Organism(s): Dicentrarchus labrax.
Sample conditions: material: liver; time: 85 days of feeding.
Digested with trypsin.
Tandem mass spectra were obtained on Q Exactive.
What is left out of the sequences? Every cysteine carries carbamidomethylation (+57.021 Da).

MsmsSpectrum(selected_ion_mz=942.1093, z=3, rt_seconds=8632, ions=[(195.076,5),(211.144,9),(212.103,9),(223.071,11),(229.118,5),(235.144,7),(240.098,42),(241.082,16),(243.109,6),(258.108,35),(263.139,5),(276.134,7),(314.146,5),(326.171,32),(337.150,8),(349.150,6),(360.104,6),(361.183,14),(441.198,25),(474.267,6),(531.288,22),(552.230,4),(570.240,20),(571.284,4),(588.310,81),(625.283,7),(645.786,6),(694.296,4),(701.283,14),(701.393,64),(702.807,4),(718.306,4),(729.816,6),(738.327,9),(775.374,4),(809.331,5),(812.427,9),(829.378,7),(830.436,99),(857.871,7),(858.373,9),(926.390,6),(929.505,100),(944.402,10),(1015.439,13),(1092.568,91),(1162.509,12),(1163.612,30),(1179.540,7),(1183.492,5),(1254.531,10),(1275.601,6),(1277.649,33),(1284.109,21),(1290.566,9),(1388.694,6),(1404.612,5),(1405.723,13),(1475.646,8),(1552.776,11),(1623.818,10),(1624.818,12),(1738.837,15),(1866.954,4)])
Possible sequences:
1) EQPLDDEMKDAFQNAYVELGGLGER [99%]
Molecular formula: C121H186N32O44S | Share of listed intensity explained: 84% | Backbone bonds with an ion: 14 of 24 | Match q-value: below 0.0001 | Protein's organism: Dicentrarchus labrax | Measured neutral mass: 2823.306 Da | Stretches of unproven order: E1-Q2, P3-K9, F12-Q13, G23-R25
Explained peaks:
mz,ion
211.144,int PL
229.118,int LD
235.144,int YV-CO
240.098,b2-H2O+
241.082,b2-NH3+
243.109,int QN
258.108,b2+
263.139,int YV
276.134,int FQ
314.146,int QNA
326.171,int PLD
337.150,b3-H2O+
349.150,int NAY
360.104,int DDE
361.183,y3+
441.198,int PLDD
474.267,y4+
531.288,y5+
570.240,int PLDDE
571.284,y6-NH3+
588.310,y6+
701.283,int PLDDEM
701.393,y7+
809.331,b7-H2O+
812.427,y8-H2O+
830.436,y8+
857.871,b15-H2O++
858.373,b15-H2O++ isotope
929.505,y9+
1092.568,y10+
1163.612,y11+
1183.492,b10-H2O+
1254.531,b11-H2O+
1275.601,y23-NH3++
1277.649,y12+
1284.109,y23++
1552.776,y14+
1623.818,y15+
1624.818,y15+ isotope
1738.837,y16+